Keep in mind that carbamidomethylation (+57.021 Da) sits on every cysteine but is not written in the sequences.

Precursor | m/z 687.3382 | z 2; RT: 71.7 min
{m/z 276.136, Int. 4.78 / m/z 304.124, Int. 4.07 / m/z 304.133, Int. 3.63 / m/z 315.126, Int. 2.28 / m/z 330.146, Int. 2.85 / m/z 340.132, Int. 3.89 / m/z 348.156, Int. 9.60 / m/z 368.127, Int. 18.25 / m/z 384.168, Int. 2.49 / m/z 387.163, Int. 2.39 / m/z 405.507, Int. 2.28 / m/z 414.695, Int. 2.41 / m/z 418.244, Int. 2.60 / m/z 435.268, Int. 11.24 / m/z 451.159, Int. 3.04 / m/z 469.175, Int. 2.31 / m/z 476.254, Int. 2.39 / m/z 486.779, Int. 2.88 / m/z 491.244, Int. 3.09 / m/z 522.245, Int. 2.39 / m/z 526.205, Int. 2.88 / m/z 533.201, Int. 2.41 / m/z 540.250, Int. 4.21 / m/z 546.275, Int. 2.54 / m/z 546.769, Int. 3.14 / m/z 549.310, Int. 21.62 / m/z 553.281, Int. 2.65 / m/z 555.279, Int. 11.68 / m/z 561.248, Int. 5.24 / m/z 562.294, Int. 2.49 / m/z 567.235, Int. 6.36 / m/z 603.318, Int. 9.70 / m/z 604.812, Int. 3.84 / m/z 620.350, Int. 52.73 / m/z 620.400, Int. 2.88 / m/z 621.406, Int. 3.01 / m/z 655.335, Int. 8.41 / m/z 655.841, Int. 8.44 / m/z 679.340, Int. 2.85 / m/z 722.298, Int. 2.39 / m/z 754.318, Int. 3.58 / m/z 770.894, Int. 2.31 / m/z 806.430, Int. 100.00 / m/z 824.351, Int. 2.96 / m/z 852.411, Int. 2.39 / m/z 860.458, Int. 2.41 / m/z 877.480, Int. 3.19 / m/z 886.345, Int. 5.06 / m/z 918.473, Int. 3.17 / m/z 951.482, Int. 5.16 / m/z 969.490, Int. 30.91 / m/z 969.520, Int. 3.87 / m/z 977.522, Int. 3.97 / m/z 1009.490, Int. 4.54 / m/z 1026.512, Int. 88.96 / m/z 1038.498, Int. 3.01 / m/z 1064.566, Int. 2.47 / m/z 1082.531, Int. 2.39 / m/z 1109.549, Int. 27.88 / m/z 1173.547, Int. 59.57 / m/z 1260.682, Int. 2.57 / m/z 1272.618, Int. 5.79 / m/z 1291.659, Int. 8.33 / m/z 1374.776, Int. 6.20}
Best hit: TVM[+15.9949]GYWANFIR
Certainty: near certain
Molecular formula: C64H92N16O16S
Theoretical neutral mass: 1372.6598 Da
Backbone bonds with an ion: 8 of 10
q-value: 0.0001
Measured neutral mass: 1372.662 Da
Residues the ladder does not order: F9-R11
Annotated peaks:
m/z 304.133: int(VM[+15.9949]G)
m/z 330.146: b3-H2O
m/z 348.156: b3
m/z 368.127: int(M[+15.9949]GY)
m/z 387.163: b4-H2O
m/z 418.244: y3-NH3
m/z 435.268: y3
m/z 549.310: y4
m/z 603.318: y5-NH3
m/z 620.350: y5
m/z 655.335: parent-CH4SO 2+
m/z 655.841: parent-CH4SO 2+ isotope
m/z 754.318: b6
m/z 806.430: y6
m/z 969.490: y7
m/z 1009.490: y8-NH3
m/z 1026.512: y8
m/z 1109.549: y9-CH4SO
m/z 1173.547: y9
m/z 1272.618: y10

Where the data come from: The peptides result from digestion with trypsin. Instrument for these spectra: timsTOF Pro.